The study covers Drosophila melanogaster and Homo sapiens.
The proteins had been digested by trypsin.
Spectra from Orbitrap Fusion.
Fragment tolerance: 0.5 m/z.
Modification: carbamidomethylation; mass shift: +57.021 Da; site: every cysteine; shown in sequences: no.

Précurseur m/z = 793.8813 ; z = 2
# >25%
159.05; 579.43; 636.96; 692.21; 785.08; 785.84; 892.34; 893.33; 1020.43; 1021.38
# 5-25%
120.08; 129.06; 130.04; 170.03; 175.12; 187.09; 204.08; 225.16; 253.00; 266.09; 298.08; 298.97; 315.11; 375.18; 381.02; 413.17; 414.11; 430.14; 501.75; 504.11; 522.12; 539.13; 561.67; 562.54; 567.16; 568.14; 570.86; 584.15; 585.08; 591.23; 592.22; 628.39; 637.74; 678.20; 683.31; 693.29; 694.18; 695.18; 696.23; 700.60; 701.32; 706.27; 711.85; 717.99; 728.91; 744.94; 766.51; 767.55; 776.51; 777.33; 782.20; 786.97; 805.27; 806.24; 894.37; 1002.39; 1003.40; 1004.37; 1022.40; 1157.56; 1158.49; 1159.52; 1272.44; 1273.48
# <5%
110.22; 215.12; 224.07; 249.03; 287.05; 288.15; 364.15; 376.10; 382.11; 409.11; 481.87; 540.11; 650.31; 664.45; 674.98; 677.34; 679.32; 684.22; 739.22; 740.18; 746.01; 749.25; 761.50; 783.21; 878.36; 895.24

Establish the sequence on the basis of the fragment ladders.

The precursor at m/z 793.8813 with charge 2+ has a neutral mass of 1585.748 Da.

y ladder from the C-terminus, baseline water + proton = 19.018:
y1 175.12: +156.10 = R
y2 288.15: +113.03 = L/I
y3 375.18: +87.03 = S
y4 504.11: +128.93 = E
y5 591.23: +87.12 = S
y6 692.21: +100.98 = T
y7 805.27: +113.06 = L/I
y8 892.34: +87.07 = S
y9 1020.43: +128.09 = K/Q
y10 1157.56: +137.13 = H
y11 1272.44: +114.88 = D
MH+ minus the last y ion: 314.32 = a gap that fits K/Q + W (order open)

b ions, from the N-terminus, starting at a proton (1.007):
b2 315.11: +314.10 = a gap that fits K/Q + W (order open)
b3 430.14: +115.03 = D
b4 567.16: +137.02 = H
b5 695.18: +128.02 = K/Q
b6 782.20: +87.02 = S

So far the sequence reads <gap 314.10>DH(K/Q)SLTSESLR, with masses in place of the unread parts. I and L are not distinguished.

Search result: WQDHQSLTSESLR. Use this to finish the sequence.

314.10: WQ, 314.138 by calculation
Its calculated mass is 1585.748 Da, and the precursor gives 1585.748.

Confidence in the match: secure, 99%
Peak annotations: y1 (175.12), a2 (287.05), y2 (288.15), b2-NH3 (298.08), b2 (315.11), y3 (375.18), y3 M+1 (376.10), b3-NH3 (413.17), b3 (430.14), y4 (504.11), a4 (539.13), b4 (567.16), b4 M+1 (568.14), y10 2+ (579.43), y5 (591.23), y11 2+ (636.96), b5-H2O (677.34), b5-NH3 (678.20), b5-NH3 M+1 (679.32), y6 (692.21), y6 M+1 (693.29), b5 (695.18), b5 M+1 (696.23), b6 (782.20), precursor-H2O 2+ (785.08), precursor-NH3 2+ (785.84), y7 (805.27), y7 M+1 (806.24), b7-NH3 (878.36), y8 (892.34), y8 M+1 (893.33), y9-H2O (1002.39), y9-NH3 (1003.40), y9 (1020.43), y9 M+1 (1021.38), y10 (1157.56), y10 M+1 (1158.49), y11 (1272.44), y11 M+1 (1273.48)